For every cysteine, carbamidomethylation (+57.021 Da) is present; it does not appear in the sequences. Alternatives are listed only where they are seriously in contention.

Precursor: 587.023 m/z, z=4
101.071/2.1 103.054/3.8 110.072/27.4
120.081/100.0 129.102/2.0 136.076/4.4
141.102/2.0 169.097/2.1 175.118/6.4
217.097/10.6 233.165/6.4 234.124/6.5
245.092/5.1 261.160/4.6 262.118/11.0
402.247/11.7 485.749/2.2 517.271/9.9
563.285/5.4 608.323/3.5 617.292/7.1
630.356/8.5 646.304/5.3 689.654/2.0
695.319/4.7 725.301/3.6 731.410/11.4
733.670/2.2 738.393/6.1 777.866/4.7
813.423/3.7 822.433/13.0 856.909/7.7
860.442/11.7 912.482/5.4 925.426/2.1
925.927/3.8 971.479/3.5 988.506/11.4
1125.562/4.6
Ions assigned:
101.071,imm. Q
110.072,imm. H
120.081,imm. F
136.076,imm. Y
175.118,y1
234.124,a2
245.092,b2-NH3
262.118,b2
402.247,y3
485.749,y8-H2O^2
517.271,y4
563.285,y9^2
617.292,y15^3
630.356,y5
646.304,y16^3
695.319,y17^3
731.410,y6
777.866,y12^2
856.909,y14^2
860.442,y7
925.426,y15^2
925.927,y15^2 M+1
971.479,y8-NH3
988.506,y8
1125.562,y9
Assignment: FNFSHGTHEYHQETLDNLR
Match probability: 0.99
Molecular formula: C103H145N31O33
Monoisotopic mass: 2344.0621 Da
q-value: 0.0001
Observed mass: 2344.063 Da

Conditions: Protein digestion was performed with trypsin. Tandem mass spectra were obtained on Q Exactive.